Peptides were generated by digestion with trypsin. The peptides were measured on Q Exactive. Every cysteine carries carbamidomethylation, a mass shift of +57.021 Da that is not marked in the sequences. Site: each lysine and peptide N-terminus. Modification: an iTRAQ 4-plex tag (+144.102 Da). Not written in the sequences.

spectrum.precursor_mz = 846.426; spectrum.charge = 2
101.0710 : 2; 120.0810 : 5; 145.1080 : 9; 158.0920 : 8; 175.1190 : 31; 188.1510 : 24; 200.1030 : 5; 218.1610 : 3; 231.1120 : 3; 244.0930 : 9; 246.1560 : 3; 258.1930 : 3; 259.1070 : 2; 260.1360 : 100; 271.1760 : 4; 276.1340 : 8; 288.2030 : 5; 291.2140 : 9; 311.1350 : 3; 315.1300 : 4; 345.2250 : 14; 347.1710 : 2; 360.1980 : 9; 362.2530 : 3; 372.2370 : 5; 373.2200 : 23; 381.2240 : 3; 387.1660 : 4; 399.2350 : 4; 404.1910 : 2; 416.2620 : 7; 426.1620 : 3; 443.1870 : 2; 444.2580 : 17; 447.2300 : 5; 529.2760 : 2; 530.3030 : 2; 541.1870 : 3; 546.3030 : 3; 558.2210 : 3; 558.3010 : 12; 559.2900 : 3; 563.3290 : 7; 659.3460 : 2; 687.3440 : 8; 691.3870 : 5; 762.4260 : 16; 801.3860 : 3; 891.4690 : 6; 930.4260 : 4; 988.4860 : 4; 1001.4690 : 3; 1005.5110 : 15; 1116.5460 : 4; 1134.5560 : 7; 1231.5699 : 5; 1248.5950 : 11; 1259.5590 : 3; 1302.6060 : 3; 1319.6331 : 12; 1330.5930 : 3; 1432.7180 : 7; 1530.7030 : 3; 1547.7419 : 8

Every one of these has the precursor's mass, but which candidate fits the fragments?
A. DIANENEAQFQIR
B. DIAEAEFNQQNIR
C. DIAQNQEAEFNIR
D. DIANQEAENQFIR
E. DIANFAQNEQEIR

The answer is A. b and y ions matched to peaks: 20 for A, 9 for B, 8 for C, 11 for D and 10 for E.

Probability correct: 99%
Marked peaks: 101.07 [immonium Q]; 120.08 [immonium F]; 145.11 [cleaved tag]; 158.09 [y1-NH3]; 175.12 [y1]; 200.10 [internal-AQ]; 244.09 [internal-NE]; 260.14 [b1]; 271.18 [y2-NH3]; 276.13 [internal-QF]; 288.20 [y2]; 315.13 [internal-ANE]; 345.23 [a2]; 347.17 [internal-AQF]; 373.22 [b2]; 399.24 [y3-NH3]; 404.19 [internal-QFQ]; 416.26 [y3]; 443.19 [internal-NEAQ]; 444.26 [b3]; 530.30 [a4]; 546.30 [y4-NH3]; 558.30 [b4]; 563.33 [y4]; 659.35 [a5]; 687.34 [b5]; 691.39 [y5]; 762.43 [y6]; 801.39 [b6]; 891.47 [y7]; 930.43 [b7]; 988.49 [y8-NH3]; 1001.47 [b8]; 1005.51 [y8]; 1116.55 [y9-H2O]; 1134.56 [y9]; 1231.57 [y10-NH3]; 1248.60 [y10]; 1259.56 [b10-NH3]; 1302.61 [y11-NH3]; 1319.63 [y11]; 1432.72 [y12]